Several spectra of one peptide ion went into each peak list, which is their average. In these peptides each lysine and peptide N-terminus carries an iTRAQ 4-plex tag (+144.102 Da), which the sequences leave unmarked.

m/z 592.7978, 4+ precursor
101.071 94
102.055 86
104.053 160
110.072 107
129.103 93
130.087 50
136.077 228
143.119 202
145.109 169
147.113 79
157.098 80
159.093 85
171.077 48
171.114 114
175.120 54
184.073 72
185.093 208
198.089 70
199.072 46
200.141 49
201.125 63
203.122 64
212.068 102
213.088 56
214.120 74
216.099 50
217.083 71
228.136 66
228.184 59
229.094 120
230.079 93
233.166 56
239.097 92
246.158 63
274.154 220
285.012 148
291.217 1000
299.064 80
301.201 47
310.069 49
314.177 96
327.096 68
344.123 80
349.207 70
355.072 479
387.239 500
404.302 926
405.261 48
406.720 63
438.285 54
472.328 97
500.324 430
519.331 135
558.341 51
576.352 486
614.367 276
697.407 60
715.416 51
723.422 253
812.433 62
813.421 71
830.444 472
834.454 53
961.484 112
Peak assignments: 291.217 is y1; 404.302 is y2; 519.331 is y3; 576.352 is y4; 723.422 is y5; 274.154 is b1; 387.239 is b2; 500.324 is b3; 614.367 is b4; 715.416 is b5; 830.444 is b6; 961.484 is b7; 558.341 is y4-H2O; 834.454 is y6-NH3; 697.407 is b5-H2O; 812.433 is b6-H2O; 813.421 is b6-NH3; 246.158 is a1; 472.328 is a3; 198.089 is int. NT-H2O; 199.072 is int. TD-H2O; 200.141 is int. IN-CO; 214.120 is int. VN; 216.099 is int. NT; 217.083 is int. TD; 228.136 is int. IN; 229.094 is int. NN; 230.079 is int. ND; 344.123 is int. NND; 101.071 is Imm-Q; 102.055 is Imm-E; 104.053 is Imm-M; 145.109 is cleaved tag
Candidate sequences: {"ELINTDMVNNDNQFGDLK": "99%"}
Mods: only the fixed ones
Elemental formula: C95[13C]6H162N26[15N]2O35S
Monoisotopic mass: 2367.1620 Da
Explained intensity: 68%
Bonds covered: 12 of 17
Residues the ladder does not order: V8-Q13

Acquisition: Derived from Plasmodium falciparum. Fragmentation technique: HCD.